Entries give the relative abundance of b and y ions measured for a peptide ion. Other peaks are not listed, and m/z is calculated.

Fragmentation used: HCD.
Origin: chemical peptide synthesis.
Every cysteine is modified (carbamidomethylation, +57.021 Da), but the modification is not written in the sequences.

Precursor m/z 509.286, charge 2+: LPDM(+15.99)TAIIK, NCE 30
(147.113, 116) "y1"
(211.144, 29) "b2"
(260.197, 59) "y2"
(326.171, 10) "b3"
(373.281, 14) "y3"
(404.218, 6) "y7++"
(444.318, 15) "y4"
(452.744, 999) "y8++"
(473.206, 6) "b4"
(545.366, 25) "y5"
(574.254, 6) "b5"
(645.291, 96) "b6"
(692.401, 44) "y6"
(758.375, 70) "b7"
(807.428, 153) "y7"
(871.459, 6) "b8"
(904.481, 101) "y8"

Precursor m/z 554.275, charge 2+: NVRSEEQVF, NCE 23
(166.086, 519) "y1"
(214.119, 55) "b2"
(265.155, 320) "y2"
(358.172, 31) "b6++"
(370.220, 35) "b3"
(393.213, 25) "y3"
(422.201, 999) "b7++"
(457.252, 8) "b4"
(471.736, 787) "b8++"
(522.256, 8) "y4"
(586.294, 44) "b5"
(715.337, 105) "b6"
(738.330, 4) "y6"
(843.396, 899) "b7"
(894.432, 41) "y7"
(942.464, 370) "b8"

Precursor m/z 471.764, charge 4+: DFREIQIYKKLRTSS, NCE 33
(106.050, 130) "y1"
(193.082, 31) "y2"
(210.106, 43) "b3++"
(263.103, 65) "b2"
(274.627, 138) "b4++"
(328.194, 33) "y8+++"
(331.169, 35) "b5++"
(346.208, 88) "y6++"
(365.889, 38) "y9+++"
(395.198, 26) "b6++"
(408.575, 21) "y10+++"
(410.256, 492) "y7++"
(419.204, 232) "b3"
(441.247, 20) "b10+++"
(450.231, 203) "y4"
(491.788, 949) "y8++"
(541.318, 578) "y13+++"
(548.246, 999) "b4"
(548.330, 993) "y9++"
(563.315, 679) "y5"
(564.658, 17) "b13+++"
(590.340, 344) "y14+++"
(593.669, 149) "b14+++"
(612.359, 488) "y10++"
(661.330, 487) "b5"
(668.901, 24) "y11++"
(691.410, 978) "y6"
(733.422, 26) "y12++"
(789.389, 213) "b6"
(819.505, 381) "y7"
(982.568, 276) "y8"

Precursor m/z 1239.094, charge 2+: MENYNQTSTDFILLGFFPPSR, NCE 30
(175.119, 46) "y1"
(261.090, 132) "b2"
(359.204, 91) "y3"
(375.133, 177) "b3"
(456.257, 999) "y4"
(538.197, 50) "b4"
(603.325, 290) "y5"
(652.240, 53) "b5"
(750.393, 52) "y6"
(780.298, 35) "b6"
(807.415, 626) "y7"
(920.499, 274) "y8"
(1033.583, 274) "y9"
(1146.667, 119) "y10"
(1293.735, 150) "y11"
(1408.762, 114) "y12"
(1509.810, 87) "y13"
(1596.842, 145) "y14"
(1697.890, 106) "y15"

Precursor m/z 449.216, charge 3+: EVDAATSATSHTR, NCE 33
(175.119, 146) "y1"
(207.116, 49) "y3++"
(229.118, 106) "b2"
(250.632, 53) "y4++"
(276.167, 189) "y2"
(301.156, 174) "y5++"
(336.675, 250) "y6++"
(344.145, 27) "b3"
(380.191, 505) "y7++"
(413.226, 236) "y3"
(415.182, 6) "b4"
(430.715, 586) "y8++"
(466.233, 336) "y9++"
(500.258, 525) "y4"
(501.752, 75) "y10++"
(559.265, 94) "y11++"
(601.305, 897) "y5"
(608.799, 6) "y12++"
(672.342, 700) "y6"
(759.374, 999) "y7"
(860.422, 430) "y8"
(931.459, 122) "y9"

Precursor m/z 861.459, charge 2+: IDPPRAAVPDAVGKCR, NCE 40
(175.119, 493) "y1"
(229.118, 7) "b2"
(335.150, 34) "y2"
(451.729, 8) "y8++"
(463.245, 21) "y3"
(520.266, 35) "y4"
(619.334, 22) "y5"
(650.351, 92) "y12++"
(650.362, 92) "b6"
(690.372, 450) "y6"
(698.878, 107) "y13++"
(747.404, 999) "y14++"
(902.451, 247) "y8"
(1001.520, 49) "y9"
(1032.547, 14) "b10"
(1072.557, 66) "y10"
(1143.594, 122) "y11"

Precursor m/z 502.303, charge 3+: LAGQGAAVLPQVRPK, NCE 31
(147.113, 5) "y1"
(185.128, 172) "b2"
(242.150, 39) "b3"
(244.166, 28) "y2"
(314.200, 6) "y5++"
(362.727, 346) "y6++"
(370.208, 29) "b4"
(400.267, 41) "y3"
(419.269, 51) "y7++"
(427.230, 16) "b5"
(468.803, 11) "y8++"
(498.267, 26) "b6"
(499.335, 75) "y4"
(504.322, 23) "y9++"
(539.840, 16) "y10++"
(568.351, 75) "y11++"
(569.304, 78) "b7"
(627.394, 93) "y5"
(632.380, 17) "y12++"
(660.891, 118) "y13++"
(668.373, 76) "b8"
(696.410, 84) "y14++"
(724.446, 999) "y6"
(781.457, 5) "b9"
(837.531, 203) "y7"
(936.599, 100) "y8"
(1007.636, 83) "y9"
(1078.673, 15) "y10"
(1135.695, 50) "y11"

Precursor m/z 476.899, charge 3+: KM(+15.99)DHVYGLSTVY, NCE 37
(182.081, 999) "y1"
(264.615, 35) "b4++"
(276.138, 7) "b2"
(281.150, 54) "y2"
(314.150, 59) "b5++"
(382.197, 17) "y3"
(391.165, 17) "b3"
(395.681, 58) "b6++"
(424.192, 258) "b7++"
(480.734, 66) "b8++"
(524.250, 18) "b9++"
(528.224, 217) "b4"
(627.292, 172) "b5"
(790.355, 37) "b6"
(847.377, 121) "b7"
(901.467, 84) "y8"
(960.461, 26) "b8"
(1047.493, 10) "b9"

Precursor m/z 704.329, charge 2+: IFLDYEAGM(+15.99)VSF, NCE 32
(166.086, 999) "y1"
(253.118, 950) "y2"
(261.160, 655) "b2"
(352.187, 52) "y3"
(489.271, 103) "b4"
(781.377, 101) "b6"
(852.414, 69) "b7"
(909.435, 286) "b8"
(1056.471, 157) "b9"

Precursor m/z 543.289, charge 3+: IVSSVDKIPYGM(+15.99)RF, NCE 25
(166.086, 3) "y1"
(213.160, 281) "b2"
(263.626, 1) "y4++"
(300.192, 25) "b3"
(322.187, 2) "y2"
(365.211, 2) "b7++"
(387.224, 5) "b4"
(393.684, 136) "y6++"
(421.753, 3) "b8++"
(450.226, 7) "y7++"
(469.223, 2) "y3"
(486.292, 5) "b5"
(514.273, 19) "y8++"
(526.244, 26) "y4"
(571.787, 36) "y9++"
(601.319, 7) "b6"
(621.321, 35) "y10++"
(664.837, 67) "y11++"
(689.308, 21) "y5"
(708.353, 999) "y12++"
(729.414, 30) "b7"
(757.887, 107) "y13++"
(786.360, 190) "y6"
(842.498, 27) "b8"
(899.444, 23) "y7"
(1027.539, 4) "y8"
(1142.566, 4) "y9"

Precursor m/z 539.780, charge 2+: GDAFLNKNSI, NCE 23
(132.102, 290) "y1"
(173.056, 121) "b2"
(219.134, 290) "y2"
(244.093, 529) "b3"
(333.177, 41) "y3"
(344.703, 18) "y6++"
(391.161, 305) "b4"
(418.237, 142) "y7++"
(430.717, 35) "b8++"
(453.756, 128) "y8++"
(461.272, 131) "y4"
(474.233, 329) "b9++"
(504.245, 256) "b5"
(511.269, 20) "y9++"
(575.315, 775) "y5"
(618.288, 36) "b6"
(688.399, 999) "y6"
(746.383, 67) "b7"
(835.467, 418) "y7"
(860.426, 278) "b8"
(906.504, 102) "y8"
(947.458, 442) "b9"

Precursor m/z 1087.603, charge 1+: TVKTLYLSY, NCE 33
(201.123, 359) "b2"
(329.218, 255) "b3"
(430.266, 999) "b4"
(543.350, 522) "b5"
(706.413, 627) "b6"
(819.497, 182) "b7"

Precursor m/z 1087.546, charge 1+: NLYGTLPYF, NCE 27
(228.134, 278) "b2"
(329.150, 130) "y2"
(391.198, 307) "b3"
(426.202, 999) "y3"
(448.219, 54) "b4"
(539.286, 267) "y4"
(549.267, 311) "b5"
(662.351, 282) "b6"
(860.419, 54) "y7"